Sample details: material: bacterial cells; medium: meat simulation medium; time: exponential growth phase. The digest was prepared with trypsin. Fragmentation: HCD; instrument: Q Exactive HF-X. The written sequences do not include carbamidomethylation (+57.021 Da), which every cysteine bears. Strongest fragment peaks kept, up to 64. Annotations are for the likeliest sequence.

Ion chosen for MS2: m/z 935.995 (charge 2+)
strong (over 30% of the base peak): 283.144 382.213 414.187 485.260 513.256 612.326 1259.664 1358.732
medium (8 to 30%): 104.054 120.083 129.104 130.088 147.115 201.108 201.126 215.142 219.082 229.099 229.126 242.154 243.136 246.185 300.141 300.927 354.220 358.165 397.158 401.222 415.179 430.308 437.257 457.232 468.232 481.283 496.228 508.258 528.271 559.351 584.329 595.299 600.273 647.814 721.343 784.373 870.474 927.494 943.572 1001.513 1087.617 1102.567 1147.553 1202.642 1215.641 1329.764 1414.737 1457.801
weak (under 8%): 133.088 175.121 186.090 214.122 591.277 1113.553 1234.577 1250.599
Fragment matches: y1 147.115 | y2 246.185 | y4 430.308 | y5 559.351 | y10 1087.617 | y11 1202.642 | y12 1259.664 | y13 1358.732 | y14 1457.801 | y17^2 870.474 | b3 300.141 | b4 414.187 | b5 513.256 | b6 612.326 | b8 784.373 | y1-H2O 129.104 | y1-NH3 130.088 | b4-NH3 397.158 | b5-NH3 496.228 | b6-NH3 595.299 | a2 201.108 | a5 485.260 | a6 584.329 | int. AN 186.090 | int. NV 214.122 | int. TI 215.142 | int. IE 243.136 | int. PAN 283.144 | int. PANV 382.213 | int. PANVV 481.283 | immonium M 104.054
Putative IDs:
1. MPANVVGN[Deamidated]GEQTIEALVK | 99%
Chemical formula: C80H135N21O28S | Calculated mass: 1869.9506 Da | Matched intensity: 69% | Cleavages seen: 11 of 17 | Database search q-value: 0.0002 | Protein: Glutathione biosynthesis bifunctional protein GshAB (gshAB, A0AAW9KDN7) | Protein's organism: Carnobacterium maltaromaticum | Neutral mass: 1869.975 Da | Order not fixed by the main ion series: P2-A3, G9-I13, A15-L16